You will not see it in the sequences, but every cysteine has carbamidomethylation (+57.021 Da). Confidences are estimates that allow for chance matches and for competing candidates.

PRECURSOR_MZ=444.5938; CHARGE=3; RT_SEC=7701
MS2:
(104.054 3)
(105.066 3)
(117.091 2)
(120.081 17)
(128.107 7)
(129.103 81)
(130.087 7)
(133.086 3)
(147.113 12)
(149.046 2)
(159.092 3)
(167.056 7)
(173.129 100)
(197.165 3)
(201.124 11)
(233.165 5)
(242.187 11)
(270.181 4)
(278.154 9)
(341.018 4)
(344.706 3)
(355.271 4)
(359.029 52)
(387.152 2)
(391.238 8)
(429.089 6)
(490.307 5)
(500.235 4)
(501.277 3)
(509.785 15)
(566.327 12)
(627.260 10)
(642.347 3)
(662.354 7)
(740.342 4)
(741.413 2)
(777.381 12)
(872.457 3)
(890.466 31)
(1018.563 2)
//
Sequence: SILKLDGDVLMK
Confidence: very high, 99%
Formula: C59H106N14O18S
Theoretical neutral mass: 1330.7530 Da
Mass error: +4.9 ppm
Bonds covered: 9 of 11
Taxon: Homo sapiens
Interpreted peaks: a(2) = 173.129 | y(1)-H2O = 129.103 | y(8) = 890.466 | y(9)^2+ = 509.785 | y(1) = 147.113 | y(7) = 777.381 | y(10)^2+ = 566.327 | int LK = 242.187 | b(2) = 201.124 | y(2) = 278.154 | y(3) = 391.238 | y(1)-NH3 = 130.087 | y(6) = 662.354 | y(4) = 490.307 | int ILK = 355.271 | imm M = 104.054 | y(9)-NH3^2+ = 501.277 | y(8)-H2O = 872.457 | int DGDV = 387.152 | y(9) = 1018.563

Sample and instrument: The sample was obtained from Homo sapiens. Sample conditions: material: glioblastoma cell line cells. The data were collected using HCD fragmentation.